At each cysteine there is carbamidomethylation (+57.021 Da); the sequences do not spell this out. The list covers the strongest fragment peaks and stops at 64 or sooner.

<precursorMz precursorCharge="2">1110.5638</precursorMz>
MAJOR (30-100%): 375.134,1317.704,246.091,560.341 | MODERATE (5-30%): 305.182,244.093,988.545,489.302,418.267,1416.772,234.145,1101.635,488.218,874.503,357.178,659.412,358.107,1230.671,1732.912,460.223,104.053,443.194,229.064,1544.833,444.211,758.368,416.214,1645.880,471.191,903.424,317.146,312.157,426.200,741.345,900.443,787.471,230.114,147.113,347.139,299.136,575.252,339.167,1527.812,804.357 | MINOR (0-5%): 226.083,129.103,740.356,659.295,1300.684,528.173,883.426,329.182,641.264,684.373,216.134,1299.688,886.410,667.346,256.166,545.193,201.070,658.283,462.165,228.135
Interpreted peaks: y_1 147.113 | y_2 234.145 | y_3 305.182 | y_4 418.267 | y_5 489.302 | y_6 560.341 | y_7 659.412 | y_8 787.471 | y_9 874.503 | y_10 988.545 | y_11 1101.635 | y_12 1230.671 | y_13 1317.704 | y_14 1416.772 | y_15 1544.833 | y_16 1645.880 | y_17 1732.912 | b_2 246.091 | b_3 375.134 | b_4 488.218 | b_5 575.252 | b_7 804.357 | b_8 903.424 | y_1-H2O 129.103 | y_2-H2O 216.134 | y_13-H2O 1299.688 | y_13-NH3 1300.684 | y_15-NH3 1527.812 | b_2-NH3 229.064 | b_3-NH3 358.107 | b_4-NH3 471.191 | b_6-H2O 658.283 | a_3 347.139 | a_4 460.223 | NE-H2O internal 226.083 | QV internal 228.135 | TQ internal 230.114 | NE internal 244.093 | AAL internal 256.166 | STQ-H2O internal 299.136 | STQ internal 317.146 | TQV internal 329.182 | NEI-H2O internal 339.167 | NEI internal 357.178 | STQV internal 416.214 | NEIS internal 444.211 | immonium M 104.053
Match: MNEISTQVSELNSQVAALASK - confident, 99%
Mods: none
Formula: C92H158N26O35S
Calculated mass: 2219.1104 Da
Matched intensity: 89%
Bonds covered: 19 of 20
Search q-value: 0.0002
Protein match: Major outer membrane lipoprotein Lpp (lpp, Q9KNA6)
Location: 68-88
Organism: Vibrio cholerae
Neutral mass: 2219.113 Da

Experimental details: Source organism: Vibrio cholerae O1 biovar El Tor str. N16961. Conditions of this sample: strain: N16961; material: membrane fraction; fraction: gel band 10. Enzymatic digestion was performed using trypsin. Instrument | Orbitrap Fusion Lumos.